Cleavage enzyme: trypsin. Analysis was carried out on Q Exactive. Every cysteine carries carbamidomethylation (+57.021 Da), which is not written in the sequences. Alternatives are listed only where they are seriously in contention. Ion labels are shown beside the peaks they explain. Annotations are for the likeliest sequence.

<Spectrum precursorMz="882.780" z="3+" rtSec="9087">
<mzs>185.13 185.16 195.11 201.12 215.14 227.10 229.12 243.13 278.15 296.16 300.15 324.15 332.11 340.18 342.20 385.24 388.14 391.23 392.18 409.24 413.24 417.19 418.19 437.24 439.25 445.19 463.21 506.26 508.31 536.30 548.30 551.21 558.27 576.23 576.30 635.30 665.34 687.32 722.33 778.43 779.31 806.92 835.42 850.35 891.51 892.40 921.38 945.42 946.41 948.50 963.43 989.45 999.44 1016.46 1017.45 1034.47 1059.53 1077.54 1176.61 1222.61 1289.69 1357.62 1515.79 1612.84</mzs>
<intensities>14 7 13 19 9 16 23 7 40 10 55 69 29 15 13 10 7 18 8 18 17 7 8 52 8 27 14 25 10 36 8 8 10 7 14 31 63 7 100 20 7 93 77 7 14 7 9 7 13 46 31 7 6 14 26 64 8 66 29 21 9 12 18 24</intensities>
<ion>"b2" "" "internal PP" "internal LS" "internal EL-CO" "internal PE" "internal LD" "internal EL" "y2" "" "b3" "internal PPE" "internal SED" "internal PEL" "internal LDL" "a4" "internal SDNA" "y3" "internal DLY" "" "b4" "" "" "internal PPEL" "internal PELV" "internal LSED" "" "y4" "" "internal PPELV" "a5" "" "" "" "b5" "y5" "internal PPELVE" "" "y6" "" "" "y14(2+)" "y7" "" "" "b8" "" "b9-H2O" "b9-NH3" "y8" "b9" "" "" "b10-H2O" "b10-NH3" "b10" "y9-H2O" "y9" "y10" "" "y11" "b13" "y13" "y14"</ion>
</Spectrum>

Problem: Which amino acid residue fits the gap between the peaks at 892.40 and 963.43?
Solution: Observed difference: 71.03. Matching residue: alanine (A). Residue mass: 71.04.

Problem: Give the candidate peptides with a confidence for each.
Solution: ALDLYSDNAAPPELVEILSEDIMK
ID confidence: confident

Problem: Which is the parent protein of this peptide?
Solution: Protein disulfide-isomerase A6 (PDIA6, A0A671WDS1), residues 270 to 293.